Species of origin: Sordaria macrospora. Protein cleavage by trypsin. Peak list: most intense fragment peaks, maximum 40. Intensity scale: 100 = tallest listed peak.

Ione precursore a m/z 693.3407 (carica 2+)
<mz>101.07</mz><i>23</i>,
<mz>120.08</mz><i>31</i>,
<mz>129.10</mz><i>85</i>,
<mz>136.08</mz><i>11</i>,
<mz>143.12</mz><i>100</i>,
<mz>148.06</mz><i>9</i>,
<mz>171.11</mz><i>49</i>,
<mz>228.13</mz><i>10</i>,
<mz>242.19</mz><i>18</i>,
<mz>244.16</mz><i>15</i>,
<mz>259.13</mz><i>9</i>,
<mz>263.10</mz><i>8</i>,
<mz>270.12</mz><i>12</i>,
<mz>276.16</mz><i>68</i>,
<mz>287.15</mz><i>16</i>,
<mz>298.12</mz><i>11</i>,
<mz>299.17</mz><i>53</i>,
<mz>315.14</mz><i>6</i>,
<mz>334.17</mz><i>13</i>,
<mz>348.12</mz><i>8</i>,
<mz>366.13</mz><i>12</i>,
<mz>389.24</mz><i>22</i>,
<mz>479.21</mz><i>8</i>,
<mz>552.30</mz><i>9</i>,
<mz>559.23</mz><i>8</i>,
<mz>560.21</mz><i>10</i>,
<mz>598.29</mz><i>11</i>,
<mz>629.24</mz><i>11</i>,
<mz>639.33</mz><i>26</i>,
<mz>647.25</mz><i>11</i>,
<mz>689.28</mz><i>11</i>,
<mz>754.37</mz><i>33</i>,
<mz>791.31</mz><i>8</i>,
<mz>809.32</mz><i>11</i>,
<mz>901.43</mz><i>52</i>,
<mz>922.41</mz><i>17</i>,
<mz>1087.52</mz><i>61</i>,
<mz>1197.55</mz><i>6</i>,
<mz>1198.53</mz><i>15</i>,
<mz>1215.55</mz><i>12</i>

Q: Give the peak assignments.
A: imm(F) 120.08; imm(Y) 136.08; a2 143.12; y1 148.06; b2 171.11; int. VQ 228.13; int. LK 242.19; y2-NH3 259.13; int. FD 263.10; y2 276.16; int. QW-CO 287.15; b3 299.17; int. QW 315.14; int. DSY-H2O 348.12; int. DSY 366.13; y3 389.24; int. DSYL 479.21; y4 552.30; y5 639.33; y6 754.37; y7 901.43; y8 1087.52; y9-NH3 1198.53

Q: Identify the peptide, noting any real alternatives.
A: AVQWFDSYLKE
How sure: 99%
Close rivals: n/a

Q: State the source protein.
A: Dienelactone hydrolase domain-containing protein (SMACR_09573, A0A8S8Z9P7), residues 237 to 247.